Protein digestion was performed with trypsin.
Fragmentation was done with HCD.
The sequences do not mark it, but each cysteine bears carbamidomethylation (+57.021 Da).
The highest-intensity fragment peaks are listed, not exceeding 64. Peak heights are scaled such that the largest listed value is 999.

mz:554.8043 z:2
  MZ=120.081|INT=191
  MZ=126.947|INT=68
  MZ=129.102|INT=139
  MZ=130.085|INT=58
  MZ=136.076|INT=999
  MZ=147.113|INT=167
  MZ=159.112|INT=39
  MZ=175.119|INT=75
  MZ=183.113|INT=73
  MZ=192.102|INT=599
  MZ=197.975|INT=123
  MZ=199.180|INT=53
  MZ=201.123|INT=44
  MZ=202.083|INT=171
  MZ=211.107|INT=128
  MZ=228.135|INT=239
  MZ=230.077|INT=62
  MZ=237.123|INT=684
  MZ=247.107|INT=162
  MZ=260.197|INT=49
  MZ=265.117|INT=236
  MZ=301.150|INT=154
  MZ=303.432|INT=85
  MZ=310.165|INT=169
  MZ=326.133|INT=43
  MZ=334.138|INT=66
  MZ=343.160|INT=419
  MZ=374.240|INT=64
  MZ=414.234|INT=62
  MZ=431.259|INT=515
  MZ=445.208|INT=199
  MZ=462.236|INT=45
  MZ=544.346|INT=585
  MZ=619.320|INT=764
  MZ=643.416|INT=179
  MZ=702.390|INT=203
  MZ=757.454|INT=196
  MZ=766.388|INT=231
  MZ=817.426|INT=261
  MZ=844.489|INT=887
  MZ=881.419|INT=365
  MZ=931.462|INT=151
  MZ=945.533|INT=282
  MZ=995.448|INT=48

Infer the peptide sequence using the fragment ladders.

Precursor m/z 554.8043, charge 2+, neutral mass 1107.594 Da.

y ladder as read from the C-terminus, with water plus a proton (19.018) as the base:
y1 147.113: +128.095 = K
y2 260.197: +113.084 = L/I
y3 374.240: +114.043 = N
y4 431.259: +57.019 = G
y5 544.346: +113.087 = L/I
y6 643.416: +99.070 = V
y7 757.454: +114.038 = N
y8 844.489: +87.035 = S
y9 945.533: +101.044 = T
Mass difference, last y ion to MH+: 163.07 = Y

YTSNVIGNLK matches; calculated mass 1107.592 Da. The mass differences alone cannot distinguish L from I.

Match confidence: 99%
Assignments:
- 147.113: y1
- 260.197: y2
- 374.240: y3
- 431.259: y4
- 544.346: y5
- 643.416: y6
- 757.454: y7
- 844.489: y8
- 945.533: y9
- 265.117: b2
- 129.102: y1-18
- 130.085: y1-17
- 414.234: y4-17
- 247.107: b2-18
- 334.138: b3-18
- 237.123: a2
- 202.083: internal SN
- 228.135: internal NL
- 301.150: internal SNV
- 136.076: imm Y